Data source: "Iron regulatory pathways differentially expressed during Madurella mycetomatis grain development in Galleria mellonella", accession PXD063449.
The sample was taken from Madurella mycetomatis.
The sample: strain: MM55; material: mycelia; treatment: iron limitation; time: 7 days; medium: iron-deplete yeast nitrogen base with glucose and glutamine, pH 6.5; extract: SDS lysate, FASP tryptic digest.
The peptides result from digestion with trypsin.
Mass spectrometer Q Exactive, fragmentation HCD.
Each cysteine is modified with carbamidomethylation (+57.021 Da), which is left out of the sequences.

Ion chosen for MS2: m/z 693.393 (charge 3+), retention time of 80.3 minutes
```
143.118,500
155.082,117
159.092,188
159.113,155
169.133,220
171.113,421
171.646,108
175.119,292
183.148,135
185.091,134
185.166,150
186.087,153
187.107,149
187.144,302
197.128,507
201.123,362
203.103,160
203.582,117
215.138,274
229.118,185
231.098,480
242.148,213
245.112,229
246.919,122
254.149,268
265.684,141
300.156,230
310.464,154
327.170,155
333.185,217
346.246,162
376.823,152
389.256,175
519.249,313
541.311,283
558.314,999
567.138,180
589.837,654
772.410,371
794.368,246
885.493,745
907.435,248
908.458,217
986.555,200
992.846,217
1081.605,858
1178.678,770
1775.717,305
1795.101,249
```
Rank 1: GLATTITELPPVLVDHVFR
Assignment confidence: 90%
Intensity explained: 58%
Cleavages seen: 8 of 18
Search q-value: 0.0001
From protein: Ribosome quality control complex subunit 2 (MMYC01_210419, A0A175VPA2)
Species: Madurella mycetomatis
Fragment annotation:
```
143.118,500 a2
155.082,117 unassigned
159.092,188 unassigned
159.113,155 unassigned
169.133,220 internal PV-CO
171.113,421 b2
171.646,108 unassigned
175.119,292 y1
183.148,135 unassigned
185.091,134 internal TT-H2O
185.166,150 unassigned
186.087,153 unassigned
187.107,149 unassigned
187.144,302 internal TI-CO
197.128,507 internal PV
201.123,362 unassigned
203.103,160 internal TT
203.582,117 unassigned
215.138,274 internal TI
229.118,185 unassigned
231.098,480 internal TE
242.148,213 b3
245.112,229 unassigned
246.919,122 unassigned
254.149,268 unassigned
265.684,141 unassigned
300.156,230 unassigned
310.464,154 unassigned
327.170,155 unassigned
333.185,217 unassigned
346.246,162 unassigned
376.823,152 unassigned
389.256,175 unassigned
519.249,313 unassigned
541.311,283 y9(2+)
558.314,999 y4
567.138,180 unassigned
589.837,654 y10(2+)
772.410,371 y6
794.368,246 unassigned
885.493,745 y7
907.435,248 unassigned
908.458,217 unassigned
986.555,200 unassigned
992.846,217 unassigned
1081.605,858 y9
1178.678,770 y10
1775.717,305 unassigned
1795.101,249 unassigned
```